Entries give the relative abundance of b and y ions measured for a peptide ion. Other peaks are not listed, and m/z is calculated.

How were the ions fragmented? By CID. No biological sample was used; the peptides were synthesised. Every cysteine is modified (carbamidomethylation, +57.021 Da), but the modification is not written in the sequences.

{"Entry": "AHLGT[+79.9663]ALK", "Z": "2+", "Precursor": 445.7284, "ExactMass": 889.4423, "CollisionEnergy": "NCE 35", "data": [[147.113, 15, "y1"], [209.103, 100, "b2"], [256.628, 2, "y4 2+"], [260.197, 16, "y2"], [285.138, 11, "y5 2+"], [316.134, 5, "b6 2+"], [322.187, 57, "b3"], [331.234, 17, "y3"], [341.680, 2, "y6 2+"], [372.676, 3, "b7 2+"], [379.209, 51, "b4"], [410.210, 34, "y7 2+"], [512.248, 2, "y4"], [560.223, 3, "b5"], [569.269, 42, "y5"], [631.260, 16, "b6"], [682.354, 90, "y6"], [744.344, 14, "b7"], [819.412, 1, "y7"]]}

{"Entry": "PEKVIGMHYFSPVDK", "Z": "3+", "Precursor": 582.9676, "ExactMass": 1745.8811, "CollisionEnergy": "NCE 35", "data": [[227.103, 19, "b2"], [227.637, 3, "b4 2+"], [262.140, 9, "y2"], [273.150, 1, "y5 2+"], [284.179, 1, "b5 2+"], [346.684, 2, "y6 2+"], [355.198, 10, "b3"], [361.208, 2, "y3"], [428.216, 3, "y7 2+"], [446.739, 41, "b8 2+"], [454.266, 15, "b4"], [458.261, 12, "y4"], [496.745, 25, "y8 2+"], [528.271, 33, "b9 2+"], [545.293, 24, "y5"], [562.266, 10, "y9 2+"], [567.350, 9, "b5"], [590.776, 2, "y10 2+"], [601.805, 8, "b10 2+"], [624.372, 3, "b6"], [645.321, 8, "b11 2+"], [647.318, 36, "y11 2+"], [692.361, 38, "y6"], [693.847, 5, "b12 2+"], [696.853, 50, "y12 2+"], [743.382, 16, "b13 2+"], [755.412, 14, "b7"], [760.900, 100, "y13 2+"], [800.895, 23, "b14 2+"], [825.421, 29, "y14 2+"], [855.425, 39, "y7"], [892.471, 3, "b8"], [992.484, 5, "y8"], [1180.546, 2, "y10"], [1202.603, 1, "b10"]]}

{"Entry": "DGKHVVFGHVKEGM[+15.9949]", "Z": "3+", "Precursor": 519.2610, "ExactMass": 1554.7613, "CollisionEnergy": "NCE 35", "data": [[166.053, 5, "y1"], [219.608, 2, "b4 2+"], [223.075, 2, "y2"], [301.151, 5, "b3"], [318.677, 7, "b6 2+"], [352.117, 2, "y3"], [358.673, 29, "y6 2+"], [387.184, 15, "y7 2+"], [392.211, 5, "b7 2+"], [420.722, 20, "b8 2+"], [438.210, 5, "b4"], [460.718, 44, "y8 2+"], [480.212, 32, "y4"], [489.251, 46, "b9 2+"], [510.253, 37, "y9 2+"], [537.278, 15, "b5"], [538.785, 15, "b10 2+"], [559.787, 34, "y10 2+"], [579.281, 39, "y5"], [602.833, 5, "b11 2+"], [628.316, 100, "y11 2+"], [636.346, 29, "b6"], [667.354, 7, "b12 2+"], [692.364, 5, "y12 2+"], [695.865, 39, "b13 2+"], [716.340, 10, "y6"], [720.874, 2, "y13 2+"], [773.361, 15, "y7"], [783.415, 5, "b7"], [840.436, 7, "b8"], [920.429, 12, "y8"], [1019.498, 10, "y9"]]}

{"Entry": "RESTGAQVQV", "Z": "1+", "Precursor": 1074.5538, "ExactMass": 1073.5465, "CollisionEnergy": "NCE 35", "data": [[345.213, 3, "y3"], [373.183, 5, "b3"], [473.272, 1, "y4"], [474.231, 8, "b4"], [531.252, 12, "b5"], [544.309, 7, "y5"], [601.330, 2, "y6"], [602.289, 22, "b6"], [702.378, 12, "y7"], [730.348, 31, "b7"], [789.410, 7, "y8"], [829.416, 45, "b8"], [918.453, 4, "y9"], [957.475, 100, "b9"]]}

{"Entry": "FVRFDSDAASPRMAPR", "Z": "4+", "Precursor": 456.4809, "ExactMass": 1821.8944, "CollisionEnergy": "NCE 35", "data": [[175.119, 2, "y1"], [247.144, 8, "b2"], [272.172, 6, "y2"], [319.508, 6, "y9 3+"], [333.174, 13, "b5 2+"], [343.209, 2, "y3"], [357.850, 6, "y10 3+"], [364.205, 9, "y6 2+"], [376.690, 7, "b6 2+"], [386.861, 9, "y11 3+"], [403.245, 4, "b3"], [407.721, 28, "y7 2+"], [425.203, 11, "y12 3+"], [434.203, 26, "b7 2+"], [443.240, 91, "y8 2+"], [450.558, 1, "b12 3+"], [469.722, 7, "b8 2+"], [474.249, 2, "y4"], [478.758, 100, "y9 2+"], [494.238, 1, "b13 3+"], [505.241, 5, "b9 2+"], [517.917, 6, "b14 3+"], [526.260, 50, "y14 3+"], [536.272, 32, "y10 2+"], [548.757, 2, "b10 2+"], [550.314, 2, "b4"], [559.283, 15, "y15 3+"], [579.788, 13, "y11 2+"], [637.301, 2, "y12 2+"], [665.341, 8, "b5"], [710.836, 1, "y13 2+"], [752.373, 4, "b6"], [867.400, 6, "b7"]]}

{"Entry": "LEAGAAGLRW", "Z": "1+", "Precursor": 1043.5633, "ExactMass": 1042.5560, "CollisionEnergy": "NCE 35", "data": [[513.267, 1, "b6"], [531.304, 2, "y4"], [570.288, 2, "b7"], [602.341, 2, "y5"], [673.378, 2, "y6"], [683.372, 3, "b8"], [730.399, 2, "y7"], [801.437, 100, "y8"], [839.473, 20, "b9"]]}

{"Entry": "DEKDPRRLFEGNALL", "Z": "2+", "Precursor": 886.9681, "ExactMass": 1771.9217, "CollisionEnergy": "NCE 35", "data": [[488.199, 2, "b4"], [643.828, 100, "b10 2+"], [700.886, 2, "y12 2+"], [764.933, 7, "y13 2+"], [821.421, 5, "b14 2+"], [829.455, 18, "y14 2+"], [1032.584, 1, "y9"], [1285.738, 4, "y11"], [1286.649, 2, "b10"]]}

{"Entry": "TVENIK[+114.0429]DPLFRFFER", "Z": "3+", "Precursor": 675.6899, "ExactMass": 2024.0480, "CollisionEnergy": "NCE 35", "data": [[201.123, 2, "b2"], [330.166, 1, "b3"], [444.209, 1, "b4"], [556.306, 58, "y8 2+"], [557.293, 37, "b5"], [613.819, 13, "y9 2+"], [714.386, 2, "b11 2+"], [734.888, 24, "y10 2+"], [791.430, 8, "y11 2+"], [799.431, 2, "b6"], [848.452, 17, "y12 2+"], [912.973, 100, "y13 2+"], [914.458, 19, "b7"], [962.507, 1, "y14 2+"], [1111.605, 2, "y8"]]}

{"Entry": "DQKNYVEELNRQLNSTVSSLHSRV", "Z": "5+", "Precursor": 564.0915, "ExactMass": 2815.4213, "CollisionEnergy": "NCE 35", "data": [[244.093, 1, "b2"], [325.151, 1, "b5 2+"], [361.219, 20, "y3"], [374.685, 7, "b6 2+"], [393.217, 2, "y7 2+"], [439.206, 5, "b7 2+"], [442.751, 2, "y8 2+"], [463.897, 1, "b11 3+"], [486.231, 2, "b4"], [493.275, 5, "y9 2+"], [498.278, 4, "y4"], [503.727, 5, "b8 2+"], [506.583, 5, "b12 3+"], [528.625, 4, "y14 3+"], [536.791, 12, "y10 2+"], [544.278, 4, "b13 3+"], [582.292, 2, "b14 3+"], [593.812, 6, "y11 2+"], [604.334, 8, "y16 3+"], [611.362, 4, "y5"], [617.291, 1, "b10 2+"], [644.985, 17, "b16 3+"], [647.348, 28, "y17 3+"], [649.294, 8, "b5"], [650.354, 5, "y12 2+"], [690.363, 100, "y18 3+"], [695.341, 2, "b11 2+"], [698.394, 1, "y6"], [714.384, 2, "y13 2+"], [723.385, 4, "y19 3+"], [748.362, 4, "b6"], [759.371, 7, "b12 2+"], [785.426, 2, "y7"], [815.913, 2, "b13 2+"], [1006.448, 1, "b8"]]}